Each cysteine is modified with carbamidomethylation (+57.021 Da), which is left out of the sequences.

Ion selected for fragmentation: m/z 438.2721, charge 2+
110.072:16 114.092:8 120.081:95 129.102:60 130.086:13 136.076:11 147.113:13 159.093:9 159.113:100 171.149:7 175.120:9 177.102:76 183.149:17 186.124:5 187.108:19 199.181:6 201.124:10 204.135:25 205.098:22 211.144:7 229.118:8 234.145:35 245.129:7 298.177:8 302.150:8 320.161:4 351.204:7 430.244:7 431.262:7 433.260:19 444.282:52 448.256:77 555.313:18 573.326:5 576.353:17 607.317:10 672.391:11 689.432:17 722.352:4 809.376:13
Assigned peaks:
ion	m/z
immonium F	120.08
y1-H2O	129.10
y1-NH3	130.09
y1	147.11
a2	159.11
internal-FG-CO	177.10
y2-H2O	186.12
b2	187.11
y2	204.14
internal-FG	205.10
internal-PF	245.13
internal-PFG	302.15
y3	351.20
y4-H2O	430.24
y4	448.26
y5	576.35
y6	689.43
Match: SVLKPFGK [confident, 99%]
Chemical formula: C42H70N10O10; Theoretical neutral mass: 874.5276 Da; Mass error: +2.3 ppm; Share of listed intensity explained: 66%; Protein: Trans-2-enoyl-CoA reductase [NADH] (fabV, S5ZPF0); Precursor neutral mass: 874.530 Da; Residues the ladder does not order: S1-V2

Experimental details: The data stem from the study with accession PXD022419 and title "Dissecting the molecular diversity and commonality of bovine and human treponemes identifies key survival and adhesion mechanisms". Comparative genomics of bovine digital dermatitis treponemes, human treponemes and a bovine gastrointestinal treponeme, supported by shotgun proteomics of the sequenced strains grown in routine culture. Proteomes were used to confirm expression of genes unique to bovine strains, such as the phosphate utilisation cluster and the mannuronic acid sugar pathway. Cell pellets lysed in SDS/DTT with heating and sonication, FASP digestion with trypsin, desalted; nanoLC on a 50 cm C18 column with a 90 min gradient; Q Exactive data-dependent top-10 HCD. Digestion: trypsin. Data were collected on Q Exactive.